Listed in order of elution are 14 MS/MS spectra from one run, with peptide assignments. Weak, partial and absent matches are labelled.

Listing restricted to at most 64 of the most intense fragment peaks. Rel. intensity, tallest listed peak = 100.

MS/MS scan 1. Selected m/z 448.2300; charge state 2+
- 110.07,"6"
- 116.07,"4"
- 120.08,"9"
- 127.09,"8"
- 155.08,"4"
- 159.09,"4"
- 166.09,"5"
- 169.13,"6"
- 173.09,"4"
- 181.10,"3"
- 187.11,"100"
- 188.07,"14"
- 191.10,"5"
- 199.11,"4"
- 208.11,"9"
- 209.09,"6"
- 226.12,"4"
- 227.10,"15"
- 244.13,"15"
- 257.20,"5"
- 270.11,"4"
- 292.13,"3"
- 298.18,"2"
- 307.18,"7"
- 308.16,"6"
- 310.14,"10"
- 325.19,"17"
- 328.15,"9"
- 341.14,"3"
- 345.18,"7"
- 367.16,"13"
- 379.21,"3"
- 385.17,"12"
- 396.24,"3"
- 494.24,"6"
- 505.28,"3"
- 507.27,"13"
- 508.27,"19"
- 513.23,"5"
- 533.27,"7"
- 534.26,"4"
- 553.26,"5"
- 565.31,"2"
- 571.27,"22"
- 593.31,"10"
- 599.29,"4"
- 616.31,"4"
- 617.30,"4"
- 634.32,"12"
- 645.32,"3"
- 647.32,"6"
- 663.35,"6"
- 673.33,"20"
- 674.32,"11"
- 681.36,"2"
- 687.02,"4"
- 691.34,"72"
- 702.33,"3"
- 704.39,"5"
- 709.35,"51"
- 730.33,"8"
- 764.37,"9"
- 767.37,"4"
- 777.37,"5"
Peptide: QPVPETGPA
Confidence: 0.99
Chemical formula: C39H62N10O14
Backbone bonds with an ion: 5 of 8
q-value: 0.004
Peak labels: {"187.11": "y2", "691.34": "b7-H2O", "709.35": "b7", "571.27": "y6", "325.19": "b3", "244.13": "y3", "227.10": "int(PE)", "634.32": "b6-H2O", "385.17": "int(PETG)", "310.14": "int(PET-H2O)", "328.15": "int(PET)", "208.11": "b2-H2O", "127.09": "int(GP-CO)", "307.18": "b3-H2O", "533.27": "b5-H2O", "345.18": "y4", "209.09": "b2-NH3", "308.16": "b3-NH3", "553.26": "y6-H2O", "534.26": "b5-NH3", "155.08": "int(GP)", "226.12": "b2", "199.11": "int(PE-CO)", "681.36": "a7"}

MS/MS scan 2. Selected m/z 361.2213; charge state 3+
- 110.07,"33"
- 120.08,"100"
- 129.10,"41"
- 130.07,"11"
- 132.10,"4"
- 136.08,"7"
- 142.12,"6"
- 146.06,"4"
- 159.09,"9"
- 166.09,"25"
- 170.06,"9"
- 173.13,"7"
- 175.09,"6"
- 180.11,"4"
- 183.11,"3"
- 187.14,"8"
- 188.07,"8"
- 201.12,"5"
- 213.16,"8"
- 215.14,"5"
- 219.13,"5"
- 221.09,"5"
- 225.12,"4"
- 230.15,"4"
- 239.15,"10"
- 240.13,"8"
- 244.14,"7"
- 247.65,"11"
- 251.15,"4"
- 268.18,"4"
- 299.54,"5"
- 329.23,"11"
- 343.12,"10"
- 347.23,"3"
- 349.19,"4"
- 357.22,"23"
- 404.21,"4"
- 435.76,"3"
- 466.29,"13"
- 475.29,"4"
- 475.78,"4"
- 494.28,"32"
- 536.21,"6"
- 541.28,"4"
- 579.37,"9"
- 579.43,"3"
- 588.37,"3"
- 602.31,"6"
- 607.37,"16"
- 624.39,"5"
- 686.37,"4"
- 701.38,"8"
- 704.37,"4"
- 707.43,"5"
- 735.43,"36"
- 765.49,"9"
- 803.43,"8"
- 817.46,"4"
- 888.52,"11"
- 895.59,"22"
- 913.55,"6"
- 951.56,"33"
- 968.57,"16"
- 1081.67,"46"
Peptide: RSLHLQKSL
Confidence: 0.99
Chemical formula: C47H84N16O13
Backbone bonds with an ion: 7 of 8
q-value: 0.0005
Peak labels: {"735.43": "b6", "110.07": "imm. H", "494.28": "b4", "357.22": "b3", "607.37": "b5", "466.29": "a4", "329.23": "a3", "247.65": "b4++", "579.37": "a5", "244.14": "b2", "201.12": "y2-H2O", "219.13": "y2", "707.43": "a6", "132.10": "y1", "475.78": "b8++", "475.29": "y4", "347.23": "y3", "588.37": "y5"}

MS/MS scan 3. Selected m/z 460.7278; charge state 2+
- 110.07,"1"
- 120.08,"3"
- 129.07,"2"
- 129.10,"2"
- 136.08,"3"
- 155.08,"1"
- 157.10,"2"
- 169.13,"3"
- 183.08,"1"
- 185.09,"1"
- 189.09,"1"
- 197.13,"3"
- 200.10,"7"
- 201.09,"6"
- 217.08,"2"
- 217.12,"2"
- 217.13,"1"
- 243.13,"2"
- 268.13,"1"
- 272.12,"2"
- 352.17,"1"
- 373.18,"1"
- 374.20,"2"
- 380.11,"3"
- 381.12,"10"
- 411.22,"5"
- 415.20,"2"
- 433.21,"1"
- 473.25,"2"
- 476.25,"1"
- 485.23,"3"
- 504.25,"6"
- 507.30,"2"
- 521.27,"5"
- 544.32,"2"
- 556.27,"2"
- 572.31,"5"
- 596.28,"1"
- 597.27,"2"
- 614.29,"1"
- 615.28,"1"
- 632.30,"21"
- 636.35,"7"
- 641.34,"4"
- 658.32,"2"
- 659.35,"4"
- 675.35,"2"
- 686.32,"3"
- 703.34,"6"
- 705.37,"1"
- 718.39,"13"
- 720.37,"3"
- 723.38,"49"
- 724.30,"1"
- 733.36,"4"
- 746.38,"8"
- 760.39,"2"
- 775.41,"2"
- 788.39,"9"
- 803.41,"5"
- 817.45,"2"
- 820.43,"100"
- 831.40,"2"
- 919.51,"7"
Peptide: FPSTAQAQA
Confidence: 0.99
Chemical formula: C40H61N11O14
Backbone bonds with an ion: 5 of 8
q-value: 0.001
Peak labels: {"632.30": "b6", "200.10": "y2-H2O", "504.25": "b5", "201.09": "y2-NH3", "703.34": "b7", "803.41": "a8", "686.32": "b7-NH3", "120.08": "imm. F", "272.12": "y3-NH3", "658.32": "y7-H2O", "415.20": "b4-H2O", "675.35": "a7", "831.40": "b8", "433.21": "b4", "615.28": "b6-NH3", "614.29": "b6-H2O", "476.25": "a5", "217.13": "a2"}

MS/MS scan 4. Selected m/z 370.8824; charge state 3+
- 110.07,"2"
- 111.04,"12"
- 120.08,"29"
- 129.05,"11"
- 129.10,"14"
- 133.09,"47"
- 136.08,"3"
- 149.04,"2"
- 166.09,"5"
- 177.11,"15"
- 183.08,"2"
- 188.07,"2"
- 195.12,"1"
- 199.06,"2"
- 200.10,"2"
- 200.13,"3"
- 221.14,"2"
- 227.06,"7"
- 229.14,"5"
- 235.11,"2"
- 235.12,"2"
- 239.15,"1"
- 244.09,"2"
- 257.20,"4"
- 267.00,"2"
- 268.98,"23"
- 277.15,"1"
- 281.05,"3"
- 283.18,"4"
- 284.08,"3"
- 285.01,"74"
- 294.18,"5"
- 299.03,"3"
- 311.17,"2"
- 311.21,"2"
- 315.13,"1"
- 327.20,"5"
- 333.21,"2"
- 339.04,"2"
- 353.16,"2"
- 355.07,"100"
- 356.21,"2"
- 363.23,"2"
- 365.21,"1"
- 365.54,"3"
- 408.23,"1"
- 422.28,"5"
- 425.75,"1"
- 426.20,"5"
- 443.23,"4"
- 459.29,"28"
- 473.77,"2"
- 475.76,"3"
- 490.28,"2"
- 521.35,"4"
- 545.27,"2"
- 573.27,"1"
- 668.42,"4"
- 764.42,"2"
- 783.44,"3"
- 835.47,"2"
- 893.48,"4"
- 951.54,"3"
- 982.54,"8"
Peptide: KAQDFVKKF
Confidence: 0.99
Chemical formula: C53H83N13O13
Backbone bonds with an ion: 7 of 8
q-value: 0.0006
Peak labels: {"120.08": "imm. F", "982.54": "y8", "294.18": "y2", "426.20": "b4-NH3", "422.28": "y3", "166.09": "y1", "668.42": "y5", "521.35": "y4", "443.23": "b4", "783.44": "y6", "311.17": "b3-NH3", "277.15": "y2-NH3", "573.27": "b5-NH3", "365.21": "precursor-NH3+++"}

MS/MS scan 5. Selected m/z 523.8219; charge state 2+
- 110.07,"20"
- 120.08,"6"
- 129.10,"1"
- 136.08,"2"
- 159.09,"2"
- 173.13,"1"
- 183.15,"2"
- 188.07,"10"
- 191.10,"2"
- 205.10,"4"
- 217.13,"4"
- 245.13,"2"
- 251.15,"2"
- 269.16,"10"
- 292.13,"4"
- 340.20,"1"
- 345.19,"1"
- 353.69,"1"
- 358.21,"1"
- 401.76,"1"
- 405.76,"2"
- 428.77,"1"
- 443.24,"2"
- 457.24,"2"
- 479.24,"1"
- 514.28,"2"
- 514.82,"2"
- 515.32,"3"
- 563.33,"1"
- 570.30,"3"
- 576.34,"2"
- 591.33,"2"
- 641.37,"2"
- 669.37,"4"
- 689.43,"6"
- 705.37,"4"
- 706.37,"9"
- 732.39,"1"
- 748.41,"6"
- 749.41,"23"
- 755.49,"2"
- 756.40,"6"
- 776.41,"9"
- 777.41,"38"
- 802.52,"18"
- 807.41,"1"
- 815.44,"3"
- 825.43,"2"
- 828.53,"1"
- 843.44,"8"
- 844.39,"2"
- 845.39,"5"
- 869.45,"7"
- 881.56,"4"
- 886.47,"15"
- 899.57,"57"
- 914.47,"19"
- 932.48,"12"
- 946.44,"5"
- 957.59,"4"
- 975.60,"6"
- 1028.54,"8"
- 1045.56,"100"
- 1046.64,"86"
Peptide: FPLIRKTTA
Confidence: 0.99
Chemical formula: C49H83N13O12
Backbone bonds with an ion: 7 of 8
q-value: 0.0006
Peak labels: {"1046.64": "precursor", "899.57": "y8", "802.52": "y7", "689.43": "y6", "120.08": "imm. F", "217.13": "a2", "957.59": "b8", "881.56": "y8-H2O", "514.82": "precursor-H2O++", "191.10": "y2", "755.49": "b6", "576.34": "y5", "245.13": "b2", "401.76": "y7++", "358.21": "b3", "428.77": "b7++"}
Likely also present: RYASINAHL/2 at m/z 522.78, with y2 269.16, y3 340.20, b5 591.33, b6 705.37, b7 776.41

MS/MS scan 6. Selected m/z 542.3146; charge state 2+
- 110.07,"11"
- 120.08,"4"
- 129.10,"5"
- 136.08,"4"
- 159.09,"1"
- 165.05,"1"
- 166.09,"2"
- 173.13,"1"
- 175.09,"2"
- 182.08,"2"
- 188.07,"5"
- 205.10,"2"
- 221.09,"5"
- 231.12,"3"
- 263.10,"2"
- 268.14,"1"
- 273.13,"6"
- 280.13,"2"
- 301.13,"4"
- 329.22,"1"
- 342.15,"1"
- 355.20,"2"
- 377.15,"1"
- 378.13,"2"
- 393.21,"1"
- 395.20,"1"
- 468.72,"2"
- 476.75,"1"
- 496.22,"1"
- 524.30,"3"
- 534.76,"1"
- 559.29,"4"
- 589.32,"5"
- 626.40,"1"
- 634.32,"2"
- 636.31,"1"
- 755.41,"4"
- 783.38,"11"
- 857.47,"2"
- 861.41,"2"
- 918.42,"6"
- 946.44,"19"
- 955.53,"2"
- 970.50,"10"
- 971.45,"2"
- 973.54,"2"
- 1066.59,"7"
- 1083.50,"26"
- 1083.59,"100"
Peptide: KTVPVPEKW
Confidence: 0.90
Chemical formula: C52H82N12O13
Backbone bonds with an ion: 4 of 8
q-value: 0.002
Peak labels: {"559.29": "y4", "755.41": "y6", "205.10": "y1", "955.53": "y8", "159.09": "imm. W", "329.22": "b3"}

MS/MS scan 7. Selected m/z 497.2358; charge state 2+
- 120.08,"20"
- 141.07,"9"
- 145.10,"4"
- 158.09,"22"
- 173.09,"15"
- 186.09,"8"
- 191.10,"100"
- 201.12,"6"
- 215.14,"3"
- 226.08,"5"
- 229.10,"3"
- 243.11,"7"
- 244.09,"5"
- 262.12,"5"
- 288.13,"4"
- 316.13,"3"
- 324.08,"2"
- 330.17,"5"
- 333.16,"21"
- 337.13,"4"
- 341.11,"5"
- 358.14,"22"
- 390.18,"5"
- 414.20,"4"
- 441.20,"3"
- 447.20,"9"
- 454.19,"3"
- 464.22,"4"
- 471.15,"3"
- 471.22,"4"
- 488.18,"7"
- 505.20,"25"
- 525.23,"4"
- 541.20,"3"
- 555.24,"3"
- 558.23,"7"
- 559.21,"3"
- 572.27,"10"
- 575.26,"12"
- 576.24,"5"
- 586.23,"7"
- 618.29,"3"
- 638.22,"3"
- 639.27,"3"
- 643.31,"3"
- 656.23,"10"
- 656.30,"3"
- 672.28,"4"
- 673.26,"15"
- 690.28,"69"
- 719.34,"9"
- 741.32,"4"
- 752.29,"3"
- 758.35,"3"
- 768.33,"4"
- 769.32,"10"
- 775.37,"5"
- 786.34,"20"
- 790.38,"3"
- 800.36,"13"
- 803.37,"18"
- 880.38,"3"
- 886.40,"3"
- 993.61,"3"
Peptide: NAFNQDITA
Confidence: 0.99
Chemical formula: C42H64N12O16
Backbone bonds with an ion: 6 of 8
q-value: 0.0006
Peak labels: {"191.10": "y2", "690.28": "b6", "505.20": "int(FNQD)", "158.09": "a2", "358.14": "int(NQD)", "333.16": "b3", "786.34": "b7-NH3", "120.08": "imm. F", "803.37": "b7", "173.09": "y2-H2O", "673.26": "b6-NH3", "575.26": "b5", "447.20": "b4", "186.09": "b2", "243.11": "int(NQ)", "558.23": "b5-NH3", "390.18": "int(FNQ)", "262.12": "int(FN)", "244.09": "int(QD)", "330.17": "int(DIT)", "471.22": "int(NQDI)", "672.28": "b6-H2O", "790.38": "y7-H2O", "886.40": "b8-H2O", "643.31": "y6-H2O", "215.14": "int(IT)", "316.13": "b3-NH3"}

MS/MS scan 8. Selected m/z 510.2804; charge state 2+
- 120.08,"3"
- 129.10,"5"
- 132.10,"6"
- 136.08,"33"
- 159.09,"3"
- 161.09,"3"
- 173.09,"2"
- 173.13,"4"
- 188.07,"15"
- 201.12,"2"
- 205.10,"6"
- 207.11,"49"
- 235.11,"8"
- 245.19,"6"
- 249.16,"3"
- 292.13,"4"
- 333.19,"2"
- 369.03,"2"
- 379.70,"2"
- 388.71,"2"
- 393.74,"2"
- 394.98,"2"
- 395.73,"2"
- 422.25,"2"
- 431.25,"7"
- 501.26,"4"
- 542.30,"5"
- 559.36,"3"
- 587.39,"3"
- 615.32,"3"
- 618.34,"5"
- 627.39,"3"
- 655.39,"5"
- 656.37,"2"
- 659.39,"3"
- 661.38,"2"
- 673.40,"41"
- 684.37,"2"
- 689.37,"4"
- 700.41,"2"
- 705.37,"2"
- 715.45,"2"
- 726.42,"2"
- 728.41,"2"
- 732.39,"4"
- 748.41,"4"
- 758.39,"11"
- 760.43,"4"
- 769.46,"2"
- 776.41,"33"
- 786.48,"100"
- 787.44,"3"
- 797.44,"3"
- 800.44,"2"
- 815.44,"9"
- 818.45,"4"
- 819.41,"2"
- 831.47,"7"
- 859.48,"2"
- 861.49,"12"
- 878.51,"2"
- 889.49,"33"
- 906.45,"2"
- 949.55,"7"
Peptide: TSATNIVKW
Confidence: 0.90
Chemical formula: C46H74N12O14
Backbone bonds with an ion: 5 of 8
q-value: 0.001
Peak labels: {"831.47": "y7", "205.10": "y1", "760.43": "y6", "659.39": "y5", "161.09": "a2", "159.09": "imm. W", "333.19": "y2"}
Likely also present: AYINRASLL/2 at m/z 510.80, with y1 132.10, b2 235.11, y2 245.19, y5 559.36, b5 618.34, y6 673.40, b6 689.37, b7 776.41, y7 786.48, b8 889.49, y8 949.55

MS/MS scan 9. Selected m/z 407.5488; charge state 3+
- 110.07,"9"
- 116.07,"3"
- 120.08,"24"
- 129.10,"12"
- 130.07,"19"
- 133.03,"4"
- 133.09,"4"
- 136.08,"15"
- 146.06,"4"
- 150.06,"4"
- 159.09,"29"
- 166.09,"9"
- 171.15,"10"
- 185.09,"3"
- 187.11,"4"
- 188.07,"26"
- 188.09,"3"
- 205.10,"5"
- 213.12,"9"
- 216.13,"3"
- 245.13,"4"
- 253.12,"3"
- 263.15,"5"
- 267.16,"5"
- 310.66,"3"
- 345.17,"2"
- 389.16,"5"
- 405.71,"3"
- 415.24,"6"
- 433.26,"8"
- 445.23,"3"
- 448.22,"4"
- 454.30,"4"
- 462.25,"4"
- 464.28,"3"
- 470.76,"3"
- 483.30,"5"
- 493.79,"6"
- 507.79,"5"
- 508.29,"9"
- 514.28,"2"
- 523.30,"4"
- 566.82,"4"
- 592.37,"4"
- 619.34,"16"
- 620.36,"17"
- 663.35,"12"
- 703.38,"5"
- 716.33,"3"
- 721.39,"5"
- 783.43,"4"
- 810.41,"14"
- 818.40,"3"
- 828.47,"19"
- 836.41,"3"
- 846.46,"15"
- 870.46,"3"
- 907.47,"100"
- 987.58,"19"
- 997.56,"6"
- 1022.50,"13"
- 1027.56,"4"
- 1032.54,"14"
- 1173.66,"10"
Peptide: VVDPFSKKDW
Confidence: 0.99
Chemical formula: C58H85N13O16
Backbone bonds with an ion: 6 of 9
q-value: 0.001
Peak labels: {"907.47": "y7", "159.09": "imm. W", "120.08": "imm. F", "810.41": "y6", "1022.50": "y8", "663.35": "y5", "171.15": "a2", "703.38": "int(PFSKKD)", "205.10": "y1", "448.22": "y3", "405.71": "y6++", "445.23": "y7-H2O++"}

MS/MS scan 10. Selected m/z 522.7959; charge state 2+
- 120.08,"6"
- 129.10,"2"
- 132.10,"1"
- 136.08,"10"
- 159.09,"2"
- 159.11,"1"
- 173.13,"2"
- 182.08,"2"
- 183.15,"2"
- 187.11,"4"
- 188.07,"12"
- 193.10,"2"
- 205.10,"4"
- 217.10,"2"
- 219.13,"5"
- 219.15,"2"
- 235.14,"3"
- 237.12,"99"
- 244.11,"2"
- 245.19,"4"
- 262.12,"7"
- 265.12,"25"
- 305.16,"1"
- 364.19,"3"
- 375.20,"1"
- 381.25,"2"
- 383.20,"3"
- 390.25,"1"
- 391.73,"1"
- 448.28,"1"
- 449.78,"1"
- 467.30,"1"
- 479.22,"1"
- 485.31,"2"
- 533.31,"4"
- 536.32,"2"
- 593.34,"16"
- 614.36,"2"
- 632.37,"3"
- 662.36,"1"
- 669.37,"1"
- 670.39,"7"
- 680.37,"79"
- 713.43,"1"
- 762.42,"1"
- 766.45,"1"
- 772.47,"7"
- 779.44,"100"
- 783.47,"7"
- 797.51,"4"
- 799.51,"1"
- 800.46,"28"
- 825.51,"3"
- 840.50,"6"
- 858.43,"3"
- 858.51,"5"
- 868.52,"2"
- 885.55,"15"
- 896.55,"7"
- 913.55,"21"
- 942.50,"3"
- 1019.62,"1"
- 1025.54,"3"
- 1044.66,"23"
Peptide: KAATIGQIGW
Confidence: 0.90
Chemical formula: C48H77N13O13
Backbone bonds with an ion: 4 of 9
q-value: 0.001
Peak labels: {"783.47": "b8", "262.12": "y2", "670.39": "b7", "840.50": "b9", "205.10": "y1", "159.09": "imm. W", "485.31": "b5", "244.11": "y2-H2O", "467.30": "b5-H2O", "375.20": "y3", "766.45": "b8-NH3"}
Likely also present: TYVSGTLRF/2 at m/z 522.28, with b2 265.12, b3 364.19, y4 536.32, y5 593.34, y6 680.37, y7 779.44, y8 942.50

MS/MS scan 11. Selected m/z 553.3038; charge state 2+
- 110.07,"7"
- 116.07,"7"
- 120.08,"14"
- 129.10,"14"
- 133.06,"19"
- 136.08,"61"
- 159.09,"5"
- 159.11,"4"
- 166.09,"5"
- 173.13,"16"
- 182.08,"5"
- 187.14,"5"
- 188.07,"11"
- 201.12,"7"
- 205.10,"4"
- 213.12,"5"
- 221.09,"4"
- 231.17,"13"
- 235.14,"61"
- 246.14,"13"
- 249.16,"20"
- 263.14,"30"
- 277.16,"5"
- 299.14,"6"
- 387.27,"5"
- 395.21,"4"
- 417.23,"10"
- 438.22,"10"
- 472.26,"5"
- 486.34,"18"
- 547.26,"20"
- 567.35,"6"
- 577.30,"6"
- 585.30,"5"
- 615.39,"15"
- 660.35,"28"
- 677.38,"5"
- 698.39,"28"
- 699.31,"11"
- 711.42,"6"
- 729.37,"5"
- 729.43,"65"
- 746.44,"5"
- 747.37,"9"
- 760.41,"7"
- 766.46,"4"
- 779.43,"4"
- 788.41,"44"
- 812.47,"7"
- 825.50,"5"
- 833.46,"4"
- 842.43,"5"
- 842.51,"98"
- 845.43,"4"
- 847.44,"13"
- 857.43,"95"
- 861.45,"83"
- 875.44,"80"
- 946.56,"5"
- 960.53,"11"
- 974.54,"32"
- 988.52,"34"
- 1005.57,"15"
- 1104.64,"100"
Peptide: FRNEIQSLV
Confidence: 0.99
Chemical formula: C49H80N14O15
Backbone bonds with an ion: 5 of 8
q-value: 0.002
Peak labels: {"857.43": "b7-H2O", "875.44": "b7", "788.41": "b6", "988.52": "b8", "660.35": "b5", "547.26": "b4", "120.08": "imm. F", "231.17": "y2", "847.44": "a7", "960.53": "a8", "438.22": "b7++", "760.41": "a6"}

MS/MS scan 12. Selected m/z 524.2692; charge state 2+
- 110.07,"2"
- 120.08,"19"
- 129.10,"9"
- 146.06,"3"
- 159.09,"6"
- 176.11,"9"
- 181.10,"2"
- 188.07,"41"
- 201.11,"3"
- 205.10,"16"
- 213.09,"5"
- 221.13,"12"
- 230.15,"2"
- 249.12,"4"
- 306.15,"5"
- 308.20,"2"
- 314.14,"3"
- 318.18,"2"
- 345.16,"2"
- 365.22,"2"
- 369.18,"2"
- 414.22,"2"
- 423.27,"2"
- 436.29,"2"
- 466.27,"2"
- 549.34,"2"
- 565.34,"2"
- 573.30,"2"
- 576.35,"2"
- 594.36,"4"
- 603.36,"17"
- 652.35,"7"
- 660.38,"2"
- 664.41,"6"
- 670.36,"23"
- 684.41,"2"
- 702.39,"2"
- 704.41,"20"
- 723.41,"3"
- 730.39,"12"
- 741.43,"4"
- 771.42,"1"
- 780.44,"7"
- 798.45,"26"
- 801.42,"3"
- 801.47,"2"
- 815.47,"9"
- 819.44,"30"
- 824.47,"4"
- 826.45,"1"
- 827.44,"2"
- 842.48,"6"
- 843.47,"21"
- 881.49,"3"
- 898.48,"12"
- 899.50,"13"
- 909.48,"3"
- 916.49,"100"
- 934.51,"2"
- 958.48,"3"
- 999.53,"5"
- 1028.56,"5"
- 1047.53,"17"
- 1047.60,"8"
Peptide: MPDTPRLFA
Confidence: 0.99
Chemical formula: C47H74N12O13S
Backbone bonds with an ion: 5 of 8
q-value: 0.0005
Peak labels: {"916.49": "y8", "819.44": "y7", "704.41": "y6", "120.08": "imm. F", "1047.53": "precursor", "603.36": "y5", "898.48": "y8-H2O", "314.14": "int(PDT)", "201.11": "a2", "958.48": "b8", "801.42": "y7-H2O"}
Likely also present: FTKPPIGTW/2 at m/z 523.79, with y1 205.10, b2 249.12, y2 306.15, y5 573.30, y6 670.36, b6 684.41, b7 741.43, y7 798.45, b8 842.48, y8 899.50

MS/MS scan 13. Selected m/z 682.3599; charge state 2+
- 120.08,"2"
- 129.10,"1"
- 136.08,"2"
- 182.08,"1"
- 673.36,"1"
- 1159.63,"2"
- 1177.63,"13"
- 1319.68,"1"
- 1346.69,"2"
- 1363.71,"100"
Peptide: FTLREVQERW
Confidence: 0.60
Peak labels: {"1363.71": "precursor", "1159.63": "b9", "120.08": "imm. F", "673.36": "precursor-H2O++"}

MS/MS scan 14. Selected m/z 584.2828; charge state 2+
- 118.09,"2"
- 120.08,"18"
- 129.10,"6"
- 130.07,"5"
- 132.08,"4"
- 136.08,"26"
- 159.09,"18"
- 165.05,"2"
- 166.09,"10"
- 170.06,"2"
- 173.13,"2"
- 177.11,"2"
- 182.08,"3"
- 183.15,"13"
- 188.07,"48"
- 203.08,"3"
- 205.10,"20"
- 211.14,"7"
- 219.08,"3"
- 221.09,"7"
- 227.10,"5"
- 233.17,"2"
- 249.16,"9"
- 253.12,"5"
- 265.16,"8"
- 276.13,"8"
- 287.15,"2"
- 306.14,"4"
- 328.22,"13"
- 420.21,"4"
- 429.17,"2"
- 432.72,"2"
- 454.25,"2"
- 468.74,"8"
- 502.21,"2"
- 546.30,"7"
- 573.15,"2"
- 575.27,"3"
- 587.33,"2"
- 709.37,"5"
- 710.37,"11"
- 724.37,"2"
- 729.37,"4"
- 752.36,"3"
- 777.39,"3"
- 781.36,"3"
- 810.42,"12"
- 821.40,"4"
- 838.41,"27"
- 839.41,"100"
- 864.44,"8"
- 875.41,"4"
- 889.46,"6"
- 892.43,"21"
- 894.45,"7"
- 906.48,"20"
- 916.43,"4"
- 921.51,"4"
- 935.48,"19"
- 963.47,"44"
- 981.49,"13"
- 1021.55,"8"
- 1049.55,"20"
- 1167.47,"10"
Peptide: WSLREGYAW
Confidence: 0.99
Chemical formula: C56H74N14O14
Backbone bonds with an ion: 6 of 8
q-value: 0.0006
Peak labels: {"963.47": "b8", "136.08": "imm. Y", "892.43": "b7", "205.10": "y1", "935.48": "a8", "159.09": "imm. W", "981.49": "y8", "864.44": "a7", "276.13": "y2", "894.45": "y7", "875.41": "b7-NH3", "729.37": "b6", "575.27": "precursor-H2O++", "781.36": "y6"}

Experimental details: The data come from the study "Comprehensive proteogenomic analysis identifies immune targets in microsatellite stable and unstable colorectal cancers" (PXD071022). Sample species: Homo sapiens. Recorded for this sample: material: primary tumor tissue (colon); clinical group: colorectal adenocarcinoma; extract: HLA class I peptides (W6/32 immunoprecipitation). Undigested sample; no protease applied. Run on Orbitrap Ascend.